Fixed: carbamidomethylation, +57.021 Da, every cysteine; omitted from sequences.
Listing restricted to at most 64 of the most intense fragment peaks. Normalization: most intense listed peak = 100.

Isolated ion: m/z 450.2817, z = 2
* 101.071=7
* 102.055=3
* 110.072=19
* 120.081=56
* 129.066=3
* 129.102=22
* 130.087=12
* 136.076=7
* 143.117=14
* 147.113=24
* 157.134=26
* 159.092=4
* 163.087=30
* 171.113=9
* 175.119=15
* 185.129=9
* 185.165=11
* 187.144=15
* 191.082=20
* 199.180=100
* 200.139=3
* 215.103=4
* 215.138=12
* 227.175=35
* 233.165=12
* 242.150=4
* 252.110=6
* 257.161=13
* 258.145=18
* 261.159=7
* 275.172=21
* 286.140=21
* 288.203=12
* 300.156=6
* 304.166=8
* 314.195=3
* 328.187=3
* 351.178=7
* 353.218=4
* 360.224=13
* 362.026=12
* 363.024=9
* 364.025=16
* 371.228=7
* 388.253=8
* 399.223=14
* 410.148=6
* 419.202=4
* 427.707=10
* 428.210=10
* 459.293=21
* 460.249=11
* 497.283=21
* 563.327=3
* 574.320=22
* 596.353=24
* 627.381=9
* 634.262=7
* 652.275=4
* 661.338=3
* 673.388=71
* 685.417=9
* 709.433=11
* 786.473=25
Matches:
1. ILVDALQK	99%
Mods: none; Monoisotopic mass: 898.5488 Da; Error: +0.1 ppm; Bond coverage: 7 of 7; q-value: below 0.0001; Source protein: Renin receptor (ATP6AP2, O75787); Precursor neutral mass: 898.549 Da
Fragment assignments:
m/z 101.07: Q immonium
m/z 129.10: y(1)-H2O
m/z 130.09: y(1)-NH3
m/z 147.11: y(1)
m/z 199.18: a(2)
m/z 227.18: b(2)
m/z 257.16: y(2)-H2O
m/z 258.15: y(2)-NH3
m/z 275.17: y(2)
m/z 286.14: internal-VDA
m/z 300.16: internal-DAL
m/z 328.19: internal-LVD
m/z 371.23: y(3)-NH3
m/z 388.25: y(3)
m/z 399.22: internal-LVDA
m/z 459.29: y(4)
m/z 574.32: y(5)
m/z 673.39: y(6)
m/z 786.47: y(7)

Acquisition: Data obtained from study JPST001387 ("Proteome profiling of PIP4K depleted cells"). Derived from Homo sapiens. Sample details: strain: U2OS; material: cells. Proteins were subjected to digestion with trypsin. Source instrument: Q Exactive.